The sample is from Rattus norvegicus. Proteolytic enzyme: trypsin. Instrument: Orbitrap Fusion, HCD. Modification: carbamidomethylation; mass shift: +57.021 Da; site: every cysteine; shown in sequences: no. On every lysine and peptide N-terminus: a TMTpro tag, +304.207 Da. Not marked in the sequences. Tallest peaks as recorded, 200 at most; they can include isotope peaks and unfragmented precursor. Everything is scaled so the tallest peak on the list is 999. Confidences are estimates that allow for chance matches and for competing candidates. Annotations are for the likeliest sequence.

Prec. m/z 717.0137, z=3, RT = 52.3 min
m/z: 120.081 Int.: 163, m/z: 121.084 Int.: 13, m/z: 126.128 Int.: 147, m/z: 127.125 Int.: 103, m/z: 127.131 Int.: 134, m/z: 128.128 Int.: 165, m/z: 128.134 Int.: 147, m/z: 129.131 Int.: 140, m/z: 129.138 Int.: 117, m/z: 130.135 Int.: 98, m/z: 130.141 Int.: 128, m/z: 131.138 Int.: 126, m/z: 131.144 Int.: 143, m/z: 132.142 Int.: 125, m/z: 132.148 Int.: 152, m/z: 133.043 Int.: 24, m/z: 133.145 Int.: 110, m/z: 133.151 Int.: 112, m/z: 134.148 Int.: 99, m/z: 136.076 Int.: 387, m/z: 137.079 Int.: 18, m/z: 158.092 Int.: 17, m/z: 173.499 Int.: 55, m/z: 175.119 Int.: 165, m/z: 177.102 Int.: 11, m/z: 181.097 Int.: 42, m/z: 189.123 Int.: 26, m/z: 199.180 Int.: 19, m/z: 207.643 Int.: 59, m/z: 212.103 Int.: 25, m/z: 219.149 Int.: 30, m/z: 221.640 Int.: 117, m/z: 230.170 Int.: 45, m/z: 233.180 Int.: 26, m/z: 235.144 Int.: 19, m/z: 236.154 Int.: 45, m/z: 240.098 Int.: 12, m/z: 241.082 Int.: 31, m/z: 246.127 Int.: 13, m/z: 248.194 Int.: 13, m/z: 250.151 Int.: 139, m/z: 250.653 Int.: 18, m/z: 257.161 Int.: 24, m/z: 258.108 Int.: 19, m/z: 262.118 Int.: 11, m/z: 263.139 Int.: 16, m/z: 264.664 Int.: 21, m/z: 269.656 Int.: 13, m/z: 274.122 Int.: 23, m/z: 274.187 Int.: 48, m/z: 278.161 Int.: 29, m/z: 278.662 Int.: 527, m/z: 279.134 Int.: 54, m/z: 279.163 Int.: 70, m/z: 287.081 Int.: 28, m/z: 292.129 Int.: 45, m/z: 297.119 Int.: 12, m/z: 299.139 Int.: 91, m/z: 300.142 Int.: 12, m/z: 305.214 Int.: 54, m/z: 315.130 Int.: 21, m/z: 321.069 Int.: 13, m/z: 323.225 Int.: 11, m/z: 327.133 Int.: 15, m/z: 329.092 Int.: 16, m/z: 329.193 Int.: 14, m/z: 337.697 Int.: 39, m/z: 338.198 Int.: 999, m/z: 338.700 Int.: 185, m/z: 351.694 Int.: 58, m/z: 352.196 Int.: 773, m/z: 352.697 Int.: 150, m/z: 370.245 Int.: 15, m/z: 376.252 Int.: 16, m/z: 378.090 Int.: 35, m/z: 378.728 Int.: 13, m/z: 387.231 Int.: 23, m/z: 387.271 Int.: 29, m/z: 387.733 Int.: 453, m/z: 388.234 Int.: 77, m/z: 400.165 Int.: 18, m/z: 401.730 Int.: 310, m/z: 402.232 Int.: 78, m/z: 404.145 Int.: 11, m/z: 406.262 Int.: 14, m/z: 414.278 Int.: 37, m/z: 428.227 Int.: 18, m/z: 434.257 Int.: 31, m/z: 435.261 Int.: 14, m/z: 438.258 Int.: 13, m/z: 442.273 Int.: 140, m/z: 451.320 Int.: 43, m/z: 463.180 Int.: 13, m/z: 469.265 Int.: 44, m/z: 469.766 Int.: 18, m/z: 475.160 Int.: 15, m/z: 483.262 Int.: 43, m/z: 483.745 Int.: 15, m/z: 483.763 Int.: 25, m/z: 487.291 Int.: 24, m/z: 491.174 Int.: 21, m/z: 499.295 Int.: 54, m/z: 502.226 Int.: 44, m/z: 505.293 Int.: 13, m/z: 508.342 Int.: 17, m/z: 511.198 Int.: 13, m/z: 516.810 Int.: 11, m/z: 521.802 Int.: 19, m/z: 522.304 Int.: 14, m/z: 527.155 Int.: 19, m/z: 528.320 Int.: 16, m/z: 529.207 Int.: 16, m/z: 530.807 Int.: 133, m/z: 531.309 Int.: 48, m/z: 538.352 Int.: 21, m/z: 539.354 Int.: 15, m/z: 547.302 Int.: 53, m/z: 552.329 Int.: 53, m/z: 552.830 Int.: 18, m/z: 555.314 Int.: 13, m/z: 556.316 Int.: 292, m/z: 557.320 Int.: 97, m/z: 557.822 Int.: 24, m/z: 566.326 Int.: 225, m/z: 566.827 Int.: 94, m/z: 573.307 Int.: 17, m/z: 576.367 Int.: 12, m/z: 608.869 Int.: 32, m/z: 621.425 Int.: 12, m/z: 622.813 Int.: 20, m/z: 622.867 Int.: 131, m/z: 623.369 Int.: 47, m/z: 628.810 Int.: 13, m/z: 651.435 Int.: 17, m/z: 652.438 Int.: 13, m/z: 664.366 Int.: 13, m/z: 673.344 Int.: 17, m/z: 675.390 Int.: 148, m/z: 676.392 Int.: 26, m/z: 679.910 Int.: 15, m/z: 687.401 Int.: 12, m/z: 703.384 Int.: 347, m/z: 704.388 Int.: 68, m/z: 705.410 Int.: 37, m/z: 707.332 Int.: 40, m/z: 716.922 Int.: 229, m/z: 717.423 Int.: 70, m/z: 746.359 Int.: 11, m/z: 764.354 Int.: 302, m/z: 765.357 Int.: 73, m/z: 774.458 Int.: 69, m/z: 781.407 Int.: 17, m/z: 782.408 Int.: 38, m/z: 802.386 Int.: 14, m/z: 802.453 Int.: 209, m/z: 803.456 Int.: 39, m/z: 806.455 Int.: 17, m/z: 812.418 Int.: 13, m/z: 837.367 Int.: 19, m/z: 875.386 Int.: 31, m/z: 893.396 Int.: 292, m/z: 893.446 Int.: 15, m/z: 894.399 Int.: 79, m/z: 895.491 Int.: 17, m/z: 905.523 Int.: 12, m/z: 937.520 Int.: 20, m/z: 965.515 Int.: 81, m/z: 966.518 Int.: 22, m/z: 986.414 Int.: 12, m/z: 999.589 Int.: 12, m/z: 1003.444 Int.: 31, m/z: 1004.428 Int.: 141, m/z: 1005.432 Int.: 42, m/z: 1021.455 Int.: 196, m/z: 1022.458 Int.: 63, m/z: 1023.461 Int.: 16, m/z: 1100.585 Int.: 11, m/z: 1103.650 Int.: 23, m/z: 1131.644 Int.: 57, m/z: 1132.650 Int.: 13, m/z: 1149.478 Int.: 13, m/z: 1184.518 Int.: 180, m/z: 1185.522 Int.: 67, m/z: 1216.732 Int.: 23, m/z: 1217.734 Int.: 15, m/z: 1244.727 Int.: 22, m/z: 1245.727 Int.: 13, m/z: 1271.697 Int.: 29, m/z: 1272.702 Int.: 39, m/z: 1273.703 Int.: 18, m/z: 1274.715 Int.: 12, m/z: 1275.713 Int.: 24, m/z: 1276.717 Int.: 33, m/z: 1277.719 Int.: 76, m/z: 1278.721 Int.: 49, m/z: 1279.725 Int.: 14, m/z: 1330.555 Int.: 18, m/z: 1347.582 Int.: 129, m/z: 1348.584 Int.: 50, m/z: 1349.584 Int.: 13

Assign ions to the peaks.
y1 +R (175.12), y2 +V (274.19), y3 +L (387.27), y4 +C (547.30), y5 +C (707.33), y6 +G (764.35), y7 +E (893.40), y8 +Q (1021.46), y9 +Y (1184.52), y10 +Y (1347.58), b1 +H (442.27), b1^2 (221.64), b2 +G (499.30), b2^2 (250.15), b3 +G (556.32), b3^2 (278.66), b4 +F (703.38), b4^2 (352.20), b5 +V (802.45), b5^2 (401.73), b6 +Y (965.52), b6^2 (483.26), y1-17 (158.09), y2-17 (257.16), y3-17 (370.25), y7-18 (875.39), y8-18 (1003.44), y8-17 (1004.43), y8-18^2 (502.23), y10-17 (1330.56), b3-18^2 (269.66), a1 (414.28), a3 (528.32), a4 (675.39), a5 (774.46), a6 (937.52), VY-28 internal (235.14), QE-18 internal (240.10), CL-28 internal (246.13), QE internal (258.11), GGF internal (262.12), VY internal (263.14), CL internal (274.12), YQ internal (292.13), QEG-18 internal (297.12), YY-28 internal (299.14), QEG internal (315.13), CC internal (321.07), YY internal (327.13), GCC internal (378.09), QEGC internal (475.16), GCCL internal (491.17), immonium F (120.08), immonium C(cam) (133.04), immonium Y (136.08), whole tag (305.21), tag reporter (126.13), tag reporter (127.13), tag reporter (127.13), tag reporter (128.13), tag reporter (128.13), tag reporter (129.13), tag reporter (129.14), tag reporter (130.14), tag reporter (130.14), tag reporter (131.14), tag reporter (131.14), tag reporter (132.14), tag reporter (132.15), tag reporter (133.15), tag reporter (133.15), tag reporter (134.15), immonium F iso1 (121.08), immonium Y iso1 (137.08), b2^2 iso1 (250.65), b3^2 iso1 (279.16), YY-28 internal iso1 (300.14), b4^2 iso1 (352.70), b5^2 iso1 (402.23), b6^2 iso1 (483.76), b3 iso1 (557.32), a4 iso1 (676.39), b4 iso1 (704.39), y6 iso1 (765.36), b5 iso1 (803.46), y7 iso1 (894.40), b6 iso1 (966.52), y8-17 iso1 (1005.43), y8 iso1 (1022.46), y8 iso2 (1023.46), y9 iso1 (1185.52), y10 iso1 (1348.58), y10 iso2 (1349.58)

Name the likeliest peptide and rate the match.
- HGGFVYYQEGCCLVR (99%)

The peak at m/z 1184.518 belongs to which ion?
The ion at m/z 1184.518 is y9, corresponding to the last 9 residues (YQEGCCLVR), charge 1+.

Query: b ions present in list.
b1, b2, b3, b4, b5 and b6.